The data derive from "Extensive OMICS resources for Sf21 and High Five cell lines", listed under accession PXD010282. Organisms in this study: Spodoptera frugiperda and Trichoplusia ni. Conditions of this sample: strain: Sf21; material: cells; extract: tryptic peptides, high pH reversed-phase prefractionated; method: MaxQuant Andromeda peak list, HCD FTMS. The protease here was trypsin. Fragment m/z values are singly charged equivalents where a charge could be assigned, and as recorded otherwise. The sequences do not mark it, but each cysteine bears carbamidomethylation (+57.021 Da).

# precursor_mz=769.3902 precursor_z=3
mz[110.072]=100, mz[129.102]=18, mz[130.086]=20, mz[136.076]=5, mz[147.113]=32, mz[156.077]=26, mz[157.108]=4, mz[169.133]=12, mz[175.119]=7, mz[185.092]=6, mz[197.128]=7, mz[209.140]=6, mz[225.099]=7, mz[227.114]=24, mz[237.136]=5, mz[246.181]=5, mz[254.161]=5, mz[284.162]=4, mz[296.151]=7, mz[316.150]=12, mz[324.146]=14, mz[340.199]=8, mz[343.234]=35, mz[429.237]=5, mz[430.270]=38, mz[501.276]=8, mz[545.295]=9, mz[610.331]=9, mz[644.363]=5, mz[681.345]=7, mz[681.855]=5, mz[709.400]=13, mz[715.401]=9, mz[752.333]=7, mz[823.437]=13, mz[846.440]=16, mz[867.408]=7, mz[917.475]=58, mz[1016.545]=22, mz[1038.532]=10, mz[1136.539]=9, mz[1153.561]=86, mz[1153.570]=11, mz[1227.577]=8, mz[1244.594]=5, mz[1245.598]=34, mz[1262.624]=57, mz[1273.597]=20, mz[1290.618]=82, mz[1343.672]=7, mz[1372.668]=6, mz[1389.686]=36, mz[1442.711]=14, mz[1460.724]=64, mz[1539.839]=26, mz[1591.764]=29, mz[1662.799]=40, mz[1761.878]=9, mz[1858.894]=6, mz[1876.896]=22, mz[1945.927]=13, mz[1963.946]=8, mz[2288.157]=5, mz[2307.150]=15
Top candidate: RPLNEVNTNDHVAMAVDSPVK, 99%
Mods: none
Calculated mass: 2305.1485 Da
Mass error: +0.1 ppm
Explained intensity: 78%
Backbone bonds with an ion: 16 of 20
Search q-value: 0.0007
Neutral mass: 2305.149 Da
Fragment assignments:
H immonium 110.07
b10 1153.56
b11 1290.62
b13 1460.72
y9 917.48
a11 1262.62
b15 1662.80
y4 430.27
b12 1389.69
y3 343.23
y1 147.11
b14 1591.76
y10 1016.55
b17 1876.90
y1-NH3 130.09
b11-NH3 1273.60
y1-H2O 129.10
y8 846.44
b13-H2O 1442.71
b7 823.44
b6 709.40
b18-H2O 1945.93
int PV-CO 169.13
b9 1038.53
b16 1761.88
y7 715.40
y5 545.30
b5 610.33
b10-NH3 1136.54
b18 1963.95
b3-H2O²⁺ 175.12
int PV 197.13
b12-NH3 1372.67
b17-H2O 1858.89
int SP 185.09
b2 254.16
y2 246.18
y6 644.36
b2-NH3 237.14
int SPV 284.16